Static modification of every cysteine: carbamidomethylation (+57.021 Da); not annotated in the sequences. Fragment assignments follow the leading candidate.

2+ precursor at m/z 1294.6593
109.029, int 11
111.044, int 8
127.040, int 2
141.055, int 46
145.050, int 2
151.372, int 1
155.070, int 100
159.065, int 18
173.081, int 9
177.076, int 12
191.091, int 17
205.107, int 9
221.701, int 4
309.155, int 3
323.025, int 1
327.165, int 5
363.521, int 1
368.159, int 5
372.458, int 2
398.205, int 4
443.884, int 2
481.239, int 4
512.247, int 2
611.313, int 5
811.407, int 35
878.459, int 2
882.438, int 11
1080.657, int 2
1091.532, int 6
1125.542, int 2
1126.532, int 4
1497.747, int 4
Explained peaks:
mz,ion
309.155,int. PTQ-H2O
327.165,int. PTQ
368.159,b4
481.239,b5
512.247,int. PTQAN
611.313,y13-NH3++
811.407,y8
882.438,y9
1091.532,b11
1125.542,y12
1497.747,y16
Suggested sequence: VN(-17.03)GNLPTQANVSTALGSVAPPANAADR
Confidence: very low, 20%
Alternative assignments: VNGN(-17.03)LPTQANVSTALGSVAPPANAADR, very low, 20%; something unlisted, low, 60%
The fragments leave the site open.
Neutral mass: 2587.304 Da

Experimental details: The protease used was trypsin. Data were collected on Orbitrap Fusion. Charge deconvolution was applied to those fragments whose charge was readable.